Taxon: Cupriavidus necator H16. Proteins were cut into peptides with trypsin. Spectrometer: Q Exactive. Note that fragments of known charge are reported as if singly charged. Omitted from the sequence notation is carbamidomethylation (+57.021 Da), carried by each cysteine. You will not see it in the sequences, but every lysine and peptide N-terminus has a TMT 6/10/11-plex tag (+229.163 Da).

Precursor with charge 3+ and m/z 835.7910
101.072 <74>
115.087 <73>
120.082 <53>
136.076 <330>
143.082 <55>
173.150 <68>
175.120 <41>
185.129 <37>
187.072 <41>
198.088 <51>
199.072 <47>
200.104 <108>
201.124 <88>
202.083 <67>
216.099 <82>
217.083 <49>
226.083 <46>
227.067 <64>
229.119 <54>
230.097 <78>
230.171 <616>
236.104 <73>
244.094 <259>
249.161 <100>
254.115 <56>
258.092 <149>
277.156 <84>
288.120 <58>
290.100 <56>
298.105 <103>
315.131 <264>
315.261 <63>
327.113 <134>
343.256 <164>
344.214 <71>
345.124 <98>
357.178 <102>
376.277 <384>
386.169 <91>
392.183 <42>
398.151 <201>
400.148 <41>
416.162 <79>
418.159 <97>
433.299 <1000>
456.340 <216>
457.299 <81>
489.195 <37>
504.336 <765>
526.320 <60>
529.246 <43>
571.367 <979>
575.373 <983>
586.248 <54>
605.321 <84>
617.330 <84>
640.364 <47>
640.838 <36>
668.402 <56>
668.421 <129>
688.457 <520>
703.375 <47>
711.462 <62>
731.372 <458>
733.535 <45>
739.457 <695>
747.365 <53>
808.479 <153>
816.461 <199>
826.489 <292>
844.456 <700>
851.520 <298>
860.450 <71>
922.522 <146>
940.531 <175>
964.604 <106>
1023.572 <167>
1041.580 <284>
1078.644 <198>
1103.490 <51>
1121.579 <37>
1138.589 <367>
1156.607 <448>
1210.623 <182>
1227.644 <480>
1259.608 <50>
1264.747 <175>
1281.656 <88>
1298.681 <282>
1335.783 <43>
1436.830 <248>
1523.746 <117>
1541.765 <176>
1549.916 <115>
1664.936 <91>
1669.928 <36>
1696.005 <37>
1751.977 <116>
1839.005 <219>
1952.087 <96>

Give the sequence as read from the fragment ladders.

Precursor m/z 835.7910, charge 3+, neutral mass 2504.351 Da.

y series (read from the C-terminus; start 19.018, water plus a proton):
y1 376.277: +357.259 = K(+229.16)
y2 433.299: +57.022 = G
y3 504.336: +71.037 = A
y4 575.373: +71.037 = A
y5 688.457: +113.084 = L/I
y6 851.520: +163.063 = Y
y7 964.604: +113.084 = L/I
Step from the final y ion to the whole peptide (MH+): 1540.75 = an open gap

b ladder, starting at 1.007 for a proton, read from the N-terminus:
b1 343.256: +342.249 = L/I with the terminal +229.16
b2 456.340: +113.084 = L/I
b3 571.367: +115.027 = D
b4 668.421: +97.054 = P
b5 739.457: +71.036 = A
b6 826.489: +87.032 = S
b7 940.531: +114.042 = N
b8 1041.580: +101.049 = T
b9 1156.607: +115.027 = D
b10 1227.644: +71.037 = A
b11 1298.681: +71.037 = A
b13 1541.765: +243.084 = a gap that may be D + Q, or E + N, or G + W (this step gives no order)

That gives LLDPASNTDAA[243.084 Da]LYLAAGK; these steps do not settle the rest. Mass does not tell L from I, so L stands for either.

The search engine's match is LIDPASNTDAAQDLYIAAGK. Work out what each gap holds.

- QD: calculated 243.086, observed 243.084
Its calculated mass is 2504.353 Da, and the precursor gives 2504.351.

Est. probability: 0.99
Fragment matches:
ion	m/z
imm(Q)	101.072
int. AA-CO	115.087
imm(Y)	136.076
int. AA	143.082
int. IA	185.129
int. DA	187.072
int. NT-H2O	198.088
int. TD-H2O	199.072
int. AQ	200.104
int. ID-CO	201.124
int. SN	202.083
int. NT	216.099
int. TD	217.083
int. ID	229.119
whole tag	230.171
int. QD	244.094
int. LY-CO	249.161
int. LY	277.156
int. TDA	288.120
int. AQD	315.131
a1	315.261
b1	343.256
int. QDL	357.178
y1	376.277
int. DAAQ	386.169
int. DLY	392.183
int. SNTD	418.159
y2	433.299
b2	456.340
y3	504.336
b3	571.367
y4	575.373
int. PASNTD	586.248
b4	668.421
y5	688.457
a5	711.462
b5	739.457
b6-H2O	808.479
b6	826.489
y6	851.520
b7-H2O	922.522
b7	940.531
y7	964.604
b8-H2O	1023.572
b8	1041.580
b9-H2O	1138.589
b9	1156.607
b10-NH3	1210.623
b10	1227.644
b11-NH3	1281.656
b11	1298.681
b13-H2O	1523.746
b13	1541.765